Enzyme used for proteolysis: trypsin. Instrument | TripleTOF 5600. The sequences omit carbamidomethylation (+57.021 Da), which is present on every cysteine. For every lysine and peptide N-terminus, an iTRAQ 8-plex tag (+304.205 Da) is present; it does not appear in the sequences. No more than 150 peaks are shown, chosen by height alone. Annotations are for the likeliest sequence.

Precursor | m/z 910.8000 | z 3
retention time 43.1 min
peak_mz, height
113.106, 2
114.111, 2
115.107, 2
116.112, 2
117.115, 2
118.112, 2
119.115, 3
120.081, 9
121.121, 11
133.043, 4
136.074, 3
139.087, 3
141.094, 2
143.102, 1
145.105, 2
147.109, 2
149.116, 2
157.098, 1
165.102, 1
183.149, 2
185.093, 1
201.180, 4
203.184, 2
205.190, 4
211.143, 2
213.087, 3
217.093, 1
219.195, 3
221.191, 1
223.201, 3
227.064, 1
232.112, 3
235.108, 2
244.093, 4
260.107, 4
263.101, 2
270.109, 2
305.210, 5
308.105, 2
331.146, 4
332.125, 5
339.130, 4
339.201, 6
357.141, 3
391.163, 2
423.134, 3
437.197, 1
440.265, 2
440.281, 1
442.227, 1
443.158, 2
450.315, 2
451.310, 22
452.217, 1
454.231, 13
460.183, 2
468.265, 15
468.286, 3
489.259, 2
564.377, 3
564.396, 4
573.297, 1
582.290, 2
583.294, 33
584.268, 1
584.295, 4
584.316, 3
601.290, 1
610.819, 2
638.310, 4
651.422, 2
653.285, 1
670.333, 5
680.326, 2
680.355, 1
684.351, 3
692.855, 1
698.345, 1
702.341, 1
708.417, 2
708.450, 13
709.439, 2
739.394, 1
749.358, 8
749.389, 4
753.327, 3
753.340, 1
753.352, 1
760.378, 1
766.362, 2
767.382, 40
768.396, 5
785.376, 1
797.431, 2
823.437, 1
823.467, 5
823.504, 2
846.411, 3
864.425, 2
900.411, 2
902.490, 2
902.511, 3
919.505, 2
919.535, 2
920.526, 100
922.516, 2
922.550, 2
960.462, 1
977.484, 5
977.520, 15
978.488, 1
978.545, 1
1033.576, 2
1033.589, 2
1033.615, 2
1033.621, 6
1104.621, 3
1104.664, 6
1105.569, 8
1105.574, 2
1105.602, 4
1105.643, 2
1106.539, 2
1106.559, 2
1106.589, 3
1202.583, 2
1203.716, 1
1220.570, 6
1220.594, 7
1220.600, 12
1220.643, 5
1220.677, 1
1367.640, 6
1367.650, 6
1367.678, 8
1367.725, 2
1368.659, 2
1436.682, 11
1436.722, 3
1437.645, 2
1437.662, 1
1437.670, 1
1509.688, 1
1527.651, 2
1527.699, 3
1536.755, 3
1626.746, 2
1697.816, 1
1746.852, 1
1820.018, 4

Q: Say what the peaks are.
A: reporter ion at 113.106; reporter ion at 114.111; reporter ion at 115.107; reporter ion at 116.112; reporter ion at 117.115; reporter ion at 118.112; reporter ion at 119.115; reporter ion at 121.121; C(cam) immonium at 133.043; Y immonium at 136.074; internal-PL-28 at 183.149; internal-PL at 211.143; internal-DF-28 at 235.108; internal-QD at 244.093; internal-DF at 263.101; whole tag at 305.210; internal-FC at 308.105; internal-PLQ at 339.201; a1 at 440.281; y1 at 451.310; b1 at 468.265; y2 at 564.396; b2 at 583.294; b2 iso1 at 584.295; internal-PLQDF at 601.290; internal-PSPLQD at 638.310; y3 at 651.422; b3 at 680.355; y4 at 708.450; b4-18 at 749.389; b4 at 767.382; y5 at 823.467; b5-18 at 846.411; b5 at 864.425; y6-18 at 902.511; y6 at 920.526; b6 at 977.520; y7 at 1033.621; y8 at 1104.664; b7 at 1105.574; b8-18 at 1202.583; y9 at 1203.716; b8 at 1220.600; b9 at 1367.678; b10-18 at 1509.688; b10 at 1527.699; b11 at 1626.746; b12 at 1697.816

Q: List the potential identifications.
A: {"YDPSPLQDFCVALPDGSIK": "99%"}